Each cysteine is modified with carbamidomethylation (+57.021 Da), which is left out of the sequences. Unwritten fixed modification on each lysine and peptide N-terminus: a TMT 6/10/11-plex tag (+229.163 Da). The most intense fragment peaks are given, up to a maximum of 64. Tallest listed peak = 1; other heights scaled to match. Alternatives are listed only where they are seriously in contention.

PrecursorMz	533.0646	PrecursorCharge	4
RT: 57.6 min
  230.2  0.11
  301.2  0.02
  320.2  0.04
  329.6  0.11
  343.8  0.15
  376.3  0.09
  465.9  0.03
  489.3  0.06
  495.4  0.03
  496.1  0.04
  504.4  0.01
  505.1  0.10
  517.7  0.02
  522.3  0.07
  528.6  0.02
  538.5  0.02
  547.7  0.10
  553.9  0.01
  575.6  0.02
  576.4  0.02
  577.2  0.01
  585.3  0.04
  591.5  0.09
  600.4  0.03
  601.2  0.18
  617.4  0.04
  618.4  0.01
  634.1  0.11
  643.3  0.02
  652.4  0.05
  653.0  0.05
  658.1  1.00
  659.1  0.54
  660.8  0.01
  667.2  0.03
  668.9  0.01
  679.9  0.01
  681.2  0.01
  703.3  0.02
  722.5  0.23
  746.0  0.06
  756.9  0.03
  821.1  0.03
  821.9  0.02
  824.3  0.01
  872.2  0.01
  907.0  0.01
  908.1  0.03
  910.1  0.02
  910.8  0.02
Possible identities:
* VKPFMTGAAEQIK with a sodium ion in place of a proton (+21.982 Da); the site is not settled - fairly confident
What each peak is: {"y1": 376.3, "y2": 489.3, "y3": 617.4, "y11(2+)": 722.5, "y12(3+)": 601.2, "b2(2+)": 343.8, "b4(2+)": 465.9, "b10(2+)": 756.9, "b11(2+)": 821.1, "y9-H2O(2+)": 591.5, "a1": 301.2, "p-H2O(4+)": 528.6, "y3+i": 618.4}

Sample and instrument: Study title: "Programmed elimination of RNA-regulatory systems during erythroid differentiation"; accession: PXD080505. The study's record names Homo sapiens and Mus musculus. Cleavage enzyme: trypsin. Fragmentation was done with CID. Expect fragment mass errors of up to 0.5 m/z.